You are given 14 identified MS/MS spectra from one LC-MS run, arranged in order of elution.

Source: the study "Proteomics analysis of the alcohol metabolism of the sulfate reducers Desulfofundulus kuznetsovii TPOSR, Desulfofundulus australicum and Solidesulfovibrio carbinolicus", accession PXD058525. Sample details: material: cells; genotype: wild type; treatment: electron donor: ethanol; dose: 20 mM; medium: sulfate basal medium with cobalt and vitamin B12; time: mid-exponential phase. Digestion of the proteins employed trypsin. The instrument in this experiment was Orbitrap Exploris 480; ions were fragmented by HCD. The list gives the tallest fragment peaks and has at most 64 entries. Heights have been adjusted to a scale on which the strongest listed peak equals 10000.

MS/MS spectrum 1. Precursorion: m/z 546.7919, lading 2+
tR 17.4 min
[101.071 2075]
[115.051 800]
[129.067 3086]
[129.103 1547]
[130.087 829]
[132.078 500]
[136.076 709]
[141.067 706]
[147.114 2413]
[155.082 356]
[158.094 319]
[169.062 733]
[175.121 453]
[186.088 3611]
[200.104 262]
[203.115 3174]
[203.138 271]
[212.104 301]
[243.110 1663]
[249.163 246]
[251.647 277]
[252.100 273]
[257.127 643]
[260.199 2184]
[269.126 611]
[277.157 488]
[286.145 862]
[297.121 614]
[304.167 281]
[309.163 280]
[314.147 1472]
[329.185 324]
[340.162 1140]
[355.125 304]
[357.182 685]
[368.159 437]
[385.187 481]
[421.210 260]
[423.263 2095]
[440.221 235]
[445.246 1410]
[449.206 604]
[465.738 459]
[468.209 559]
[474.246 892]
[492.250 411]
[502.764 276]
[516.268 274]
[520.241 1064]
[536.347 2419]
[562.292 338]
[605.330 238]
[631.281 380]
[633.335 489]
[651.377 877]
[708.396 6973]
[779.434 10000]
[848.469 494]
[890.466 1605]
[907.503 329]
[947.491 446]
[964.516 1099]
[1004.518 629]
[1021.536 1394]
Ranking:
1. AGGQAGDLYLK	0.99
Identified fragments:
[101.071 2075] = a2
[115.051 800] = int. GG
[129.067 3086] = b2
[129.103 1547] = y1-H2O
[130.087 829] = y1-NH3
[132.078 500] = none
[136.076 709] = imm. Y
[141.067 706] = none
[147.114 2413] = y1
[155.082 356] = none
[158.094 319] = a3
[169.062 733] = none
[175.121 453] = none
[186.088 3611] = b3
[200.104 262] = int. QA
[203.115 3174] = none
[203.138 271] = none
[212.104 301] = none
[243.110 1663] = int. GGQ
[249.163 246] = int. LY-CO
[251.647 277] = none
[252.100 273] = none
[257.127 643] = int. GQA
[260.199 2184] = y2
[269.126 611] = none
[277.157 488] = int. LY
[286.145 862] = none
[297.121 614] = b4-NH3
[304.167 281] = none
[309.163 280] = none
[314.147 1472] = b4
[329.185 324] = none
[340.162 1140] = none
[355.125 304] = none
[357.182 685] = none
[368.159 437] = b5-NH3
[385.187 481] = b5
[421.210 260] = none
[423.263 2095] = y3
[440.221 235] = none
[445.246 1410] = y8-H2O 2+
[449.206 604] = int. GDLY
[465.738 459] = none
[468.209 559] = none
[474.246 892] = y9-NH3 2+
[492.250 411] = none
[502.764 276] = y10-NH3 2+
[516.268 274] = none
[520.241 1064] = none
[536.347 2419] = y4
[562.292 338] = none
[605.330 238] = none
[631.281 380] = none
[633.335 489] = none
[651.377 877] = y5
[708.396 6973] = y6
[779.434 10000] = y7
[848.469 494] = none
[890.466 1605] = y8-NH3
[907.503 329] = none
[947.491 446] = y9-NH3
[964.516 1099] = y9
[1004.518 629] = y10-NH3
[1021.536 1394] = y10

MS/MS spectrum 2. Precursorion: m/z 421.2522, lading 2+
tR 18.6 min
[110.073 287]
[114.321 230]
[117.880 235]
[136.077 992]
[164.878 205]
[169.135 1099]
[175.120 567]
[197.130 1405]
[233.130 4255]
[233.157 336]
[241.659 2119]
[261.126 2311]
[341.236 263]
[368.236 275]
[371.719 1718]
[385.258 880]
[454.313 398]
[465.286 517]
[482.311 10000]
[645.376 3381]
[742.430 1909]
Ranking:
1. VPYPPLR	0.99
Identified fragments:
[110.073 287] = none
[114.321 230] = none
[117.880 235] = none
[136.077 992] = imm. Y
[164.878 205] = none
[169.135 1099] = a2
[175.120 567] = y1
[197.130 1405] = b2
[233.130 4255] = int. PY-CO
[233.157 336] = none
[241.659 2119] = y4 2+
[261.126 2311] = int. PY
[341.236 263] = none
[368.236 275] = none
[371.719 1718] = y6 2+
[385.258 880] = y3
[454.313 398] = none
[465.286 517] = y4-NH3
[482.311 10000] = y4
[645.376 3381] = y5
[742.430 1909] = y6

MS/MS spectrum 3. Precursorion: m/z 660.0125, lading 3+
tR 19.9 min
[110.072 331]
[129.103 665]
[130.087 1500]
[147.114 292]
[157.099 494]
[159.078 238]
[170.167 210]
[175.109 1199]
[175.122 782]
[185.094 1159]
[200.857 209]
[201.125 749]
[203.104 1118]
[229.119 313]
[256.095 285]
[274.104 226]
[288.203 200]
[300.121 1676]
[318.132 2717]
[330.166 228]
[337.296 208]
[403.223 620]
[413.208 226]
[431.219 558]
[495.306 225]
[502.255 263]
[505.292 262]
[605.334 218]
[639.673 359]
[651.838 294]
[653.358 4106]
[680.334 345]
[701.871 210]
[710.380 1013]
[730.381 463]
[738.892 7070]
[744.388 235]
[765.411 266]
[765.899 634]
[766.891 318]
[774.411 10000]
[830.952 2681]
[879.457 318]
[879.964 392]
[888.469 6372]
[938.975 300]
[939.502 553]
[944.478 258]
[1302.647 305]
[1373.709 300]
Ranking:
1. TTDIAGNPAEIVVGGRHDR	0.90
Identified fragments:
[110.072 331] = imm. H
[129.103 665] = int. VG-CO
[130.087 1500] = none
[147.114 292] = none
[157.099 494] = int. VG
[159.078 238] = none
[170.167 210] = none
[175.109 1199] = a2
[175.122 782] = y1
[185.094 1159] = b2-H2O
[200.857 209] = none
[201.125 749] = int. DI-CO
[203.104 1118] = b2
[229.119 313] = int. DI
[256.095 285] = none
[274.104 226] = none
[288.203 200] = none
[300.121 1676] = b3-H2O
[318.132 2717] = b3
[330.166 228] = int. TDI
[337.296 208] = none
[403.223 620] = a4
[413.208 226] = b4-H2O
[431.219 558] = b4
[495.306 225] = none
[502.255 263] = b5
[505.292 262] = none
[605.334 218] = none
[639.673 359] = none
[651.838 294] = none
[653.358 4106] = y12 2+
[680.334 345] = none
[701.871 210] = y13-NH3 2+
[710.380 1013] = y13 2+
[730.381 463] = y14-NH3 2+
[738.892 7070] = y14 2+
[744.388 235] = none
[765.411 266] = y15-H2O 2+
[765.899 634] = y15-NH3 2+
[766.891 318] = none
[774.411 10000] = y15 2+
[830.952 2681] = y16 2+
[879.457 318] = y17-H2O 2+
[879.964 392] = y17-H2O 2+ isotope
[888.469 6372] = y17 2+
[938.975 300] = none
[939.502 553] = none
[944.478 258] = none
[1302.647 305] = none
[1373.709 300] = none

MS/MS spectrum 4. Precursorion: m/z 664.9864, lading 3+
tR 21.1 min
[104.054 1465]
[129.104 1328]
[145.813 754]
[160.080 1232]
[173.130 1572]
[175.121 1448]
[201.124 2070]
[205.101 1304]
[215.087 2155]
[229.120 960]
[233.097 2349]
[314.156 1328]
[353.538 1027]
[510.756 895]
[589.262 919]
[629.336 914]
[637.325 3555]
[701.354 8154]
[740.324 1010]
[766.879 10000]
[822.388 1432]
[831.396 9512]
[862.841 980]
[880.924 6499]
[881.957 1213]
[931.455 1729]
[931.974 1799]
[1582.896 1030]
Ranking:
1. MTVEMAGPGVATGREEMAR	0.90
Identified fragments:
[104.054 1465] = imm. M
[129.104 1328] = none
[145.813 754] = none
[160.080 1232] = none
[173.130 1572] = int. TV-CO
[175.121 1448] = y1
[201.124 2070] = int. TV
[205.101 1304] = a2
[215.087 2155] = b2-H2O
[229.120 960] = int. VE
[233.097 2349] = b2
[314.156 1328] = b3-H2O
[353.538 1027] = none
[510.756 895] = y9 2+
[589.262 919] = none
[629.336 914] = none
[637.325 3555] = y12 2+
[701.354 8154] = y14 2+
[740.324 1010] = none
[766.879 10000] = y15 2+
[822.388 1432] = y16-H2O 2+
[831.396 9512] = y16 2+
[862.841 980] = none
[880.924 6499] = y17 2+
[881.957 1213] = none
[931.455 1729] = y18 2+
[931.974 1799] = none
[1582.896 1030] = none

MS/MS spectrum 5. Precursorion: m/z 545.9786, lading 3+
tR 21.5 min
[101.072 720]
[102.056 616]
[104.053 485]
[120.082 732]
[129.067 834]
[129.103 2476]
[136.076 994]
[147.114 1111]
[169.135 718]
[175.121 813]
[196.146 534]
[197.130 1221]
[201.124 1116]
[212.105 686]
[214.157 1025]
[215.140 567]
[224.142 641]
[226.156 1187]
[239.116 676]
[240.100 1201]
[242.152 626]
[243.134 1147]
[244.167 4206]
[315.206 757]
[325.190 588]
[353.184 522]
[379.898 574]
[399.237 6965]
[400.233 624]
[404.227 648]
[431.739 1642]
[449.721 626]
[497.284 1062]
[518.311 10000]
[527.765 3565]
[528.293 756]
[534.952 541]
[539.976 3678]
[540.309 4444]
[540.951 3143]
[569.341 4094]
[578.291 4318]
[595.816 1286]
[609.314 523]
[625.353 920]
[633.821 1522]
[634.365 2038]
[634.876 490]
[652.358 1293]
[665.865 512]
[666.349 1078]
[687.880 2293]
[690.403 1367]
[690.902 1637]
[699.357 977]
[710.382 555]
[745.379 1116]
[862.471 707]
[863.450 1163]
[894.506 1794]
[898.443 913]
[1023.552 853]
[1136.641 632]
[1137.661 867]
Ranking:
1. QQIEPVLRDEIAPK	0.90
Identified fragments:
[101.072 720] = a1
[102.056 616] = imm. E
[104.053 485] = none
[120.082 732] = none
[129.067 834] = none
[129.103 2476] = y1-H2O
[136.076 994] = none
[147.114 1111] = y1
[169.135 718] = none
[175.121 813] = none
[196.146 534] = none
[197.130 1221] = none
[201.124 1116] = none
[212.105 686] = none
[214.157 1025] = none
[215.140 567] = none
[224.142 641] = none
[226.156 1187] = y2-H2O
[239.116 676] = b2-H2O
[240.100 1201] = b2-NH3
[242.152 626] = none
[243.134 1147] = none
[244.167 4206] = y2
[315.206 757] = y3
[325.190 588] = none
[353.184 522] = b3-NH3
[379.898 574] = none
[399.237 6965] = none
[400.233 624] = none
[404.227 648] = none
[431.739 1642] = none
[449.721 626] = none
[497.284 1062] = none
[518.311 10000] = none
[527.765 3565] = none
[528.293 756] = none
[534.952 541] = none
[539.976 3678] = prec-H2O 3+
[540.309 4444] = prec-NH3 3+
[540.951 3143] = none
[569.341 4094] = y10 2+
[578.291 4318] = b5-H2O
[595.816 1286] = b10-H2O 2+
[609.314 523] = none
[625.353 920] = y11-NH3 2+
[633.821 1522] = none
[634.365 2038] = none
[634.876 490] = none
[652.358 1293] = b11-H2O 2+
[665.865 512] = none
[666.349 1078] = none
[687.880 2293] = b12-H2O 2+
[690.403 1367] = y12 2+
[690.902 1637] = y12 2+ isotope
[699.357 977] = none
[710.382 555] = none
[745.379 1116] = none
[862.471 707] = none
[863.450 1163] = none
[894.506 1794] = none
[898.443 913] = none
[1023.552 853] = none
[1136.641 632] = none
[1137.661 867] = y10

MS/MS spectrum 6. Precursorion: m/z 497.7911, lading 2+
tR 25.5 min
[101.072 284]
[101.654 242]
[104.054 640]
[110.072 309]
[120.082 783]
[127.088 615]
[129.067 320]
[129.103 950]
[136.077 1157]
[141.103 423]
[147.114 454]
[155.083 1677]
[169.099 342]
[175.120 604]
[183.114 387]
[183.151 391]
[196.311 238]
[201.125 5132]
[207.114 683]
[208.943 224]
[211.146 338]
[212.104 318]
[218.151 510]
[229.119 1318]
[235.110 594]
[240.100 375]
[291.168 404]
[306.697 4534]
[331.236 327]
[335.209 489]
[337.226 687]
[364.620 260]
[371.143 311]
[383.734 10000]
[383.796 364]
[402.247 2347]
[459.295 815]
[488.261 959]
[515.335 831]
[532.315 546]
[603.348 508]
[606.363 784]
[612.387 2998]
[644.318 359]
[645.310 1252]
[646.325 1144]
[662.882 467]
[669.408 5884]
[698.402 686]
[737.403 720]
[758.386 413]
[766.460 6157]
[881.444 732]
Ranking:
1. DLPGPLGVAR	0.99
Identified fragments:
[101.072 284] = none
[101.654 242] = none
[104.054 640] = none
[110.072 309] = none
[120.082 783] = none
[127.088 615] = int. PG-CO
[129.067 320] = none
[129.103 950] = none
[136.077 1157] = none
[141.103 423] = none
[147.114 454] = none
[155.083 1677] = int. PG
[169.099 342] = none
[175.120 604] = y1
[183.114 387] = none
[183.151 391] = int. LP-CO
[196.311 238] = none
[201.125 5132] = a2
[207.114 683] = none
[208.943 224] = none
[211.146 338] = int. LP
[212.104 318] = none
[218.151 510] = none
[229.119 1318] = b2
[235.110 594] = none
[240.100 375] = none
[291.168 404] = none
[306.697 4534] = y6 2+
[331.236 327] = none
[335.209 489] = y7 2+
[337.226 687] = none
[364.620 260] = none
[371.143 311] = none
[383.734 10000] = y8 2+
[383.796 364] = none
[402.247 2347] = y4
[459.295 815] = none
[488.261 959] = none
[515.335 831] = y5
[532.315 546] = none
[603.348 508] = none
[606.363 784] = none
[612.387 2998] = y6
[644.318 359] = none
[645.310 1252] = none
[646.325 1144] = none
[662.882 467] = none
[669.408 5884] = y7
[698.402 686] = none
[737.403 720] = none
[758.386 413] = none
[766.460 6157] = y8
[881.444 732] = none

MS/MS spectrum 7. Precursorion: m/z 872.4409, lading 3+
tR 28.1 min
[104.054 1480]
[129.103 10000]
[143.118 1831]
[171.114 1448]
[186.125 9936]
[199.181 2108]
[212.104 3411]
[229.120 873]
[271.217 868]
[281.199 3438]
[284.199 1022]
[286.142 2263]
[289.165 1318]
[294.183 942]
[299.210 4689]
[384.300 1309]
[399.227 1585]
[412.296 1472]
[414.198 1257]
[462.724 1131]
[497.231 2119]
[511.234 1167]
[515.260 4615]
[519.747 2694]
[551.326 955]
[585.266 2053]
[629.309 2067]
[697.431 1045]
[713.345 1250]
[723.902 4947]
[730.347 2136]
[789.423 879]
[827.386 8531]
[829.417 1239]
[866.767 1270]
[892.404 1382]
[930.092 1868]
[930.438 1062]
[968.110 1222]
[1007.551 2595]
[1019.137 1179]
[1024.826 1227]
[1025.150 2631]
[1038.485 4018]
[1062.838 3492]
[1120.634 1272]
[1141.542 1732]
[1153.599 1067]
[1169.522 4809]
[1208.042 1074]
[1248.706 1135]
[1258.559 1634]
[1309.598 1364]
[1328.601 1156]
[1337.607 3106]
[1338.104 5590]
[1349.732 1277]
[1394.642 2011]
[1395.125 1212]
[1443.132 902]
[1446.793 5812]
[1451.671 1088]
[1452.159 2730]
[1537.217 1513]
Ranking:
1. ARPEGMANPNMPTGAIEVEVKEFK	0.90
Identified fragments:
[104.054 1480] = imm. M
[129.103 10000] = y1-H2O
[143.118 1831] = none
[171.114 1448] = none
[186.125 9936] = none
[199.181 2108] = none
[212.104 3411] = none
[229.120 873] = none
[271.217 868] = none
[281.199 3438] = none
[284.199 1022] = none
[286.142 2263] = none
[289.165 1318] = none
[294.183 942] = y2
[299.210 4689] = none
[384.300 1309] = none
[399.227 1585] = none
[412.296 1472] = none
[414.198 1257] = b8 2+
[462.724 1131] = b9 2+
[497.231 2119] = none
[511.234 1167] = b10-NH3 2+
[515.260 4615] = none
[519.747 2694] = b10 2+
[551.326 955] = y4
[585.266 2053] = b11 2+
[629.309 2067] = none
[697.431 1045] = none
[713.345 1250] = b7
[723.902 4947] = y13 2+
[730.347 2136] = none
[789.423 879] = y14 2+
[827.386 8531] = b8
[829.417 1239] = none
[866.767 1270] = prec-NH3 3+
[892.404 1382] = none
[930.092 1868] = none
[930.438 1062] = none
[968.110 1222] = none
[1007.551 2595] = y8
[1019.137 1179] = none
[1024.826 1227] = none
[1025.150 2631] = none
[1038.485 4018] = b10
[1062.838 3492] = none
[1120.634 1272] = y9
[1141.542 1732] = none
[1153.599 1067] = none
[1169.522 4809] = b11
[1208.042 1074] = none
[1248.706 1135] = none
[1258.559 1634] = none
[1309.598 1364] = none
[1328.601 1156] = none
[1337.607 3106] = none
[1338.104 5590] = none
[1349.732 1277] = y12
[1394.642 2011] = none
[1395.125 1212] = none
[1443.132 902] = none
[1446.793 5812] = y13
[1451.671 1088] = none
[1452.159 2730] = none
[1537.217 1513] = none

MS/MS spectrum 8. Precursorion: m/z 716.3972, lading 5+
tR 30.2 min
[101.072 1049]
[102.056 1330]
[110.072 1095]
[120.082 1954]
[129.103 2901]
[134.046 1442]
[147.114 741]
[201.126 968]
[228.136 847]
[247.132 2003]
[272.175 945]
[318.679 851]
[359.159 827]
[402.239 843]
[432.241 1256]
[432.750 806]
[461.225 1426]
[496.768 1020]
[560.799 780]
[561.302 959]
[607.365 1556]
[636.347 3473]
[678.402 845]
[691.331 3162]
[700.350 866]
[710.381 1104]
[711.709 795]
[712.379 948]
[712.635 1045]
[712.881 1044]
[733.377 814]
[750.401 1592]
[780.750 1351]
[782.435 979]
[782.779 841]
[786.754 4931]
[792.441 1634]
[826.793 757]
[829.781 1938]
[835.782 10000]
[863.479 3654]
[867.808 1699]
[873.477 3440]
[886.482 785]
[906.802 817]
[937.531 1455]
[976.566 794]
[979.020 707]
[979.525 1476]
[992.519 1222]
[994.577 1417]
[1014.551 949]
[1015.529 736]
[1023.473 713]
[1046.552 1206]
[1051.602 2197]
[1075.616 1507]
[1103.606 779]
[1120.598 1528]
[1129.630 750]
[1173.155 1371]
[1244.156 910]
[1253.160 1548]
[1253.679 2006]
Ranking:
1. VLHSAVANAEQISGVDIDNLTVKQVIINPGPTHK	0.90
Identified fragments:
[101.072 1049] = imm. Q
[102.056 1330] = imm. E
[110.072 1095] = imm. H
[120.082 1954] = none
[129.103 2901] = y1-H2O
[134.046 1442] = none
[147.114 741] = y1
[201.126 968] = none
[228.136 847] = none
[247.132 2003] = none
[272.175 945] = none
[318.679 851] = y6 2+
[359.159 827] = int. SGVD
[402.239 843] = none
[432.241 1256] = b9 2+
[432.750 806] = none
[461.225 1426] = none
[496.768 1020] = b10 2+
[560.799 780] = b11 2+
[561.302 959] = b11 2+ isotope
[607.365 1556] = b6
[636.347 3473] = y6
[678.402 845] = b7
[691.331 3162] = none
[700.350 866] = none
[710.381 1104] = none
[711.709 795] = none
[712.379 948] = none
[712.635 1045] = none
[712.881 1044] = none
[733.377 814] = y7-NH3
[750.401 1592] = y7
[780.750 1351] = none
[782.435 979] = y22 3+
[782.779 841] = none
[786.754 4931] = none
[792.441 1634] = b8
[826.793 757] = none
[829.781 1938] = none
[835.782 10000] = none
[863.479 3654] = b9
[867.808 1699] = none
[873.477 3440] = none
[886.482 785] = none
[906.802 817] = none
[937.531 1455] = y17 2+
[976.566 794] = y9
[979.020 707] = none
[979.525 1476] = none
[992.519 1222] = b10
[994.577 1417] = none
[1014.551 949] = none
[1015.529 736] = b20-NH3 2+
[1023.473 713] = none
[1046.552 1206] = none
[1051.602 2197] = y19 2+
[1075.616 1507] = y10
[1103.606 779] = none
[1120.598 1528] = b11
[1129.630 750] = y21 2+
[1173.155 1371] = y22 2+
[1244.156 910] = none
[1253.160 1548] = none
[1253.679 2006] = none

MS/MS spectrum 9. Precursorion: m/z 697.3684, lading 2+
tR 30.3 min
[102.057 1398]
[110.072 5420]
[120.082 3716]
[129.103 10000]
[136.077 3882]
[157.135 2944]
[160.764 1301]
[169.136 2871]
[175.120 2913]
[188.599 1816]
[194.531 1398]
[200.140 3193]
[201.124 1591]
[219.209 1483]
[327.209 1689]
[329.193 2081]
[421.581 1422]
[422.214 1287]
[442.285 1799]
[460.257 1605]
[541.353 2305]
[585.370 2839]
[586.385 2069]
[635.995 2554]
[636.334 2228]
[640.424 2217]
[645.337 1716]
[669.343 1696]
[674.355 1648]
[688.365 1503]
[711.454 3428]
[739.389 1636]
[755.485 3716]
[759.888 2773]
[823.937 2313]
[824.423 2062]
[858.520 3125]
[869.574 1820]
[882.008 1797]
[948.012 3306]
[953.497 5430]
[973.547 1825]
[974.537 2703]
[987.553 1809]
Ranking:
1. YGGEEFAVVLPGR	0.90
Identified fragments:
[102.057 1398] = imm. E
[110.072 5420] = none
[120.082 3716] = imm. F
[129.103 10000] = none
[136.077 3882] = imm. Y
[157.135 2944] = none
[160.764 1301] = none
[169.136 2871] = none
[175.120 2913] = y1
[188.599 1816] = none
[194.531 1398] = none
[200.140 3193] = none
[201.124 1591] = none
[219.209 1483] = none
[327.209 1689] = none
[329.193 2081] = y3
[421.581 1422] = none
[422.214 1287] = none
[442.285 1799] = y4
[460.257 1605] = none
[541.353 2305] = y5
[585.370 2839] = none
[586.385 2069] = none
[635.995 2554] = none
[636.334 2228] = none
[640.424 2217] = y6
[645.337 1716] = none
[669.343 1696] = none
[674.355 1648] = none
[688.365 1503] = prec-H2O 2+
[711.454 3428] = y7
[739.389 1636] = none
[755.485 3716] = none
[759.888 2773] = none
[823.937 2313] = none
[824.423 2062] = none
[858.520 3125] = y8
[869.574 1820] = none
[882.008 1797] = none
[948.012 3306] = none
[953.497 5430] = none
[973.547 1825] = none
[974.537 2703] = none
[987.553 1809] = y9

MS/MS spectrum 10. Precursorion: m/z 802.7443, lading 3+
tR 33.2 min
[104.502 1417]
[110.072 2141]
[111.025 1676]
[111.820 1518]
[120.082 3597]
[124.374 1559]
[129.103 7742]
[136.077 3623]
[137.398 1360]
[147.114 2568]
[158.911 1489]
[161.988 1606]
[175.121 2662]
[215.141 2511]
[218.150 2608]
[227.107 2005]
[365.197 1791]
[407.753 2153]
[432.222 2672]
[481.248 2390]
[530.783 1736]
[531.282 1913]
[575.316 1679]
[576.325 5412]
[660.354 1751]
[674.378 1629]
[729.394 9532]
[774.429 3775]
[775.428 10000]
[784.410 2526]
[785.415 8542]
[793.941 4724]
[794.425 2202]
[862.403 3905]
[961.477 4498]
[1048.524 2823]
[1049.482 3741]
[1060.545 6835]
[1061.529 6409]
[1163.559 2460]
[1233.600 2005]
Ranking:
1. SDNRFELVVLATGM(ox)QPSIAGER	0.90
Identified fragments:
[104.502 1417] = none
[110.072 2141] = none
[111.025 1676] = none
[111.820 1518] = none
[120.082 3597] = imm. F
[124.374 1559] = none
[129.103 7742] = none
[136.077 3623] = none
[137.398 1360] = none
[147.114 2568] = none
[158.911 1489] = none
[161.988 1606] = none
[175.121 2662] = y1
[215.141 2511] = none
[218.150 2608] = none
[227.107 2005] = none
[365.197 1791] = y7 2+
[407.753 2153] = none
[432.222 2672] = y4
[481.248 2390] = b8 2+
[530.783 1736] = b9 2+
[531.282 1913] = b9 2+ isotope
[575.316 1679] = none
[576.325 5412] = none
[660.354 1751] = none
[674.378 1629] = none
[729.394 9532] = y7
[774.429 3775] = none
[775.428 10000] = none
[784.410 2526] = none
[785.415 8542] = none
[793.941 4724] = none
[794.425 2202] = none
[862.403 3905] = b7
[961.477 4498] = b8
[1048.524 2823] = none
[1049.482 3741] = none
[1060.545 6835] = b9
[1061.529 6409] = y10
[1163.559 2460] = none
[1233.600 2005] = y12

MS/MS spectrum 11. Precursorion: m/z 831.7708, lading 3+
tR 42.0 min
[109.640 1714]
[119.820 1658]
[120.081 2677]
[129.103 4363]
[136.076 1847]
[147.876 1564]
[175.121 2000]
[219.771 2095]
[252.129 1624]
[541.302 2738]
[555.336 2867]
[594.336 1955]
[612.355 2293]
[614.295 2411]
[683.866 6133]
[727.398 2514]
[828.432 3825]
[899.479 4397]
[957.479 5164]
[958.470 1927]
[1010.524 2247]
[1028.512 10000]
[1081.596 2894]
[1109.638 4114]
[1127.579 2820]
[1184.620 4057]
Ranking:
1. VTGWRPTTPLAEGVAETLEFYR	0.90
Identified fragments:
[109.640 1714] = none
[119.820 1658] = none
[120.081 2677] = imm. F
[129.103 4363] = none
[136.076 1847] = imm. Y
[147.876 1564] = none
[175.121 2000] = y1
[219.771 2095] = none
[252.129 1624] = none
[541.302 2738] = none
[555.336 2867] = none
[594.336 1955] = none
[612.355 2293] = none
[614.295 2411] = y4
[683.866 6133] = b13 2+
[727.398 2514] = none
[828.432 3825] = y6
[899.479 4397] = b8
[957.479 5164] = y7
[958.470 1927] = none
[1010.524 2247] = none
[1028.512 10000] = y8
[1081.596 2894] = none
[1109.638 4114] = none
[1127.579 2820] = y9
[1184.620 4057] = y10

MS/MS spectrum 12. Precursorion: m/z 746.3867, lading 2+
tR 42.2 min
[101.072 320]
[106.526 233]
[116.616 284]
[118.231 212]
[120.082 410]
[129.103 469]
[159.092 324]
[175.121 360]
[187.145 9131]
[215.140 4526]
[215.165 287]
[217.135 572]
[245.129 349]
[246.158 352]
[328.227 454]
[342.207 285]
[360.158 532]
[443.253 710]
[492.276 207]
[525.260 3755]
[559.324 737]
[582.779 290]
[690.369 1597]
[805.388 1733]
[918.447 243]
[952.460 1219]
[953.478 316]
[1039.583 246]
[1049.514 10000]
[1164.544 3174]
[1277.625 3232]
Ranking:
1. TILDPFDMEALAR	0.99
Identified fragments:
[101.072 320] = none
[106.526 233] = none
[116.616 284] = none
[118.231 212] = none
[120.082 410] = imm. F
[129.103 469] = none
[159.092 324] = none
[175.121 360] = y1
[187.145 9131] = a2
[215.140 4526] = b2
[215.165 287] = none
[217.135 572] = int. PF-CO
[245.129 349] = int. PF
[246.158 352] = y2
[328.227 454] = b3
[342.207 285] = int. ILD
[360.158 532] = int. DPF
[443.253 710] = b4
[492.276 207] = none
[525.260 3755] = y9 2+
[559.324 737] = y5
[582.779 290] = y10 2+
[690.369 1597] = y6
[805.388 1733] = y7
[918.447 243] = none
[952.460 1219] = y8
[953.478 316] = none
[1039.583 246] = none
[1049.514 10000] = y9
[1164.544 3174] = y10
[1277.625 3232] = y11

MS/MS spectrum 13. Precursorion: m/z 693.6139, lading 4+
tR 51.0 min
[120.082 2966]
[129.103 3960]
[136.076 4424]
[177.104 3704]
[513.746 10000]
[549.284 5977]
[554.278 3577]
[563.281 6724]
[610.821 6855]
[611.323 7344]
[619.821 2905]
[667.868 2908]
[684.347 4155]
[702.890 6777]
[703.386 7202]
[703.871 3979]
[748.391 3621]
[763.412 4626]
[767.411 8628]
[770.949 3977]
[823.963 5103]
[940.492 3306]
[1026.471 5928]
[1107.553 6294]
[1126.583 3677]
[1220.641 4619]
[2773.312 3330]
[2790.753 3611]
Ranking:
1. GFDVHHYLGVLEAILDQTAKAGGMTK	0.90
Identified fragments:
[120.082 2966] = imm. F
[129.103 3960] = y1-H2O
[136.076 4424] = imm. Y
[177.104 3704] = a2
[513.746 10000] = b9 2+
[549.284 5977] = none
[554.278 3577] = y11 2+
[563.281 6724] = b10 2+
[610.821 6855] = y12 2+
[611.323 7344] = y12 2+ isotope
[619.821 2905] = b11 2+
[667.868 2908] = none
[684.347 4155] = b12 2+
[702.890 6777] = y14 2+
[703.386 7202] = y14 2+ isotope
[703.871 3979] = none
[748.391 3621] = none
[763.412 4626] = y8
[767.411 8628] = y15 2+
[770.949 3977] = none
[823.963 5103] = y16 2+
[940.492 3306] = none
[1026.471 5928] = b9
[1107.553 6294] = y11
[1126.583 3677] = none
[1220.641 4619] = y12
[2773.312 3330] = none
[2790.753 3611] = none

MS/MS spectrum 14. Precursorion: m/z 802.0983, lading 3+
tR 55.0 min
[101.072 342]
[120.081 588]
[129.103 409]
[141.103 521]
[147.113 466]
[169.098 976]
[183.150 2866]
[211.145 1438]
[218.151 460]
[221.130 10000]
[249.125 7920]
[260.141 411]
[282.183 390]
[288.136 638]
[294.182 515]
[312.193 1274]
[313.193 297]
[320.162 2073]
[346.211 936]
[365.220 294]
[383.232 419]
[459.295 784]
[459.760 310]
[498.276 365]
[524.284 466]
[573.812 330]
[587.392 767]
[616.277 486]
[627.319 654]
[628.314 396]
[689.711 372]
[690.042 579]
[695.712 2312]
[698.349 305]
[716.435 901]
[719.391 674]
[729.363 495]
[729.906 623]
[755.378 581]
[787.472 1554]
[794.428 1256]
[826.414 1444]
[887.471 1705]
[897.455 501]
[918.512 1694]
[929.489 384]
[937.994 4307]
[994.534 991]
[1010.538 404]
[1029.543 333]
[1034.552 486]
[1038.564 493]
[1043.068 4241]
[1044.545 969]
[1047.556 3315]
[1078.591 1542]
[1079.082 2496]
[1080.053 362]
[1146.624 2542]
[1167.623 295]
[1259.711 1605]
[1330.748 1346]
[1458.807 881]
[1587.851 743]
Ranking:
1. TFAPITWEQALVEMAEKLGAAK	0.99
Identified fragments:
[101.072 342] = imm. Q
[120.081 588] = imm. F
[129.103 409] = y1-H2O
[141.103 521] = int. AP-CO
[147.113 466] = y1
[169.098 976] = int. AP
[183.150 2866] = int. PI-CO
[211.145 1438] = int. PI
[218.151 460] = y2
[221.130 10000] = a2
[249.125 7920] = b2
[260.141 411] = int. TW-CO
[282.183 390] = int. API
[288.136 638] = int. TW
[294.182 515] = int. PIT-H2O
[312.193 1274] = int. PIT
[313.193 297] = none
[320.162 2073] = b3
[346.211 936] = y4
[365.220 294] = none
[383.232 419] = int. APIT
[459.295 784] = y5
[459.760 310] = y9 2+
[498.276 365] = int. PITW
[524.284 466] = y10 2+
[573.812 330] = y11 2+
[587.392 767] = y6
[616.277 486] = none
[627.319 654] = int. PITWE
[628.314 396] = none
[689.711 372] = none
[690.042 579] = none
[695.712 2312] = y19 3+
[698.349 305] = none
[716.435 901] = y7
[719.391 674] = y20 3+
[729.363 495] = none
[729.906 623] = y14 2+
[755.378 581] = int. PITWEQ
[787.472 1554] = y8
[794.428 1256] = y15 2+
[826.414 1444] = none
[887.471 1705] = y16 2+
[897.455 501] = none
[918.512 1694] = y9
[929.489 384] = none
[937.994 4307] = y17 2+
[994.534 991] = y18 2+
[1010.538 404] = none
[1029.543 333] = y10-H2O
[1034.552 486] = y19-NH3 2+
[1038.564 493] = none
[1043.068 4241] = y19 2+
[1044.545 969] = none
[1047.556 3315] = y10
[1078.591 1542] = y20 2+
[1079.082 2496] = none
[1080.053 362] = none
[1146.624 2542] = y11
[1167.623 295] = none
[1259.711 1605] = y12
[1330.748 1346] = y13
[1458.807 881] = y14
[1587.851 743] = y15